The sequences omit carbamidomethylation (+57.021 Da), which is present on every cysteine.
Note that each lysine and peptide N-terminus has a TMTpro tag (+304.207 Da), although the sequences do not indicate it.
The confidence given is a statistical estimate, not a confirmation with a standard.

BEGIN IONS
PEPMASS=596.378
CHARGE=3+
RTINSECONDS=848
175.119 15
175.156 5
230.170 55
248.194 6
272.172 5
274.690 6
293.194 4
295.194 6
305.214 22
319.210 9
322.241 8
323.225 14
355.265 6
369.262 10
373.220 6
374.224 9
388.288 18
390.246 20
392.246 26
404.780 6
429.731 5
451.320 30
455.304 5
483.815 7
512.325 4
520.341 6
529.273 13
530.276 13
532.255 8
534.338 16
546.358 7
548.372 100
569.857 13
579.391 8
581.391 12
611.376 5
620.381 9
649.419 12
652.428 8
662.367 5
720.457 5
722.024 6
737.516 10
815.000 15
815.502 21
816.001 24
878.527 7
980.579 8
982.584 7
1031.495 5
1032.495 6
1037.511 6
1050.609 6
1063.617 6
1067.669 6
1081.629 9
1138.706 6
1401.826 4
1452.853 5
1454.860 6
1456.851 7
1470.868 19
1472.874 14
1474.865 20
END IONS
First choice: KATGTATPK
Confidence in the match: confident, 99%
Modifications: only the fixed ones
Elemental formula: C61[13C]21H142N14[15N]6O22
Matched intensity: 37%
Cleavages seen: 8 of 8
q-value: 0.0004
Protein match: Histone H1.4 (H1-4, P15865)
Peak assignments: 274.690 -> y2++, 305.214 -> cleaved tag, 369.262 -> b1++, 404.780 -> b2++, 451.320 -> y1+, 455.304 -> b3++, 483.815 -> b4++, 534.338 -> b5++, 548.372 -> y2+, 569.857 -> b6++, 611.376 -> b7-H2O++, 620.381 -> b7++, 649.419 -> y3+, 720.457 -> y4+, 737.516 -> b1+, 878.527 -> y6+, 1050.609 -> y8+, 1067.669 -> b5+, 1138.706 -> b6+

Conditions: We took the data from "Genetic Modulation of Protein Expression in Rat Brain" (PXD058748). Species sampled: Rattus norvegicus. Sample details: material: whole brain. Digest: trypsin. For these measurements the instrument was Orbitrap Fusion and fragmentation was done by HCD.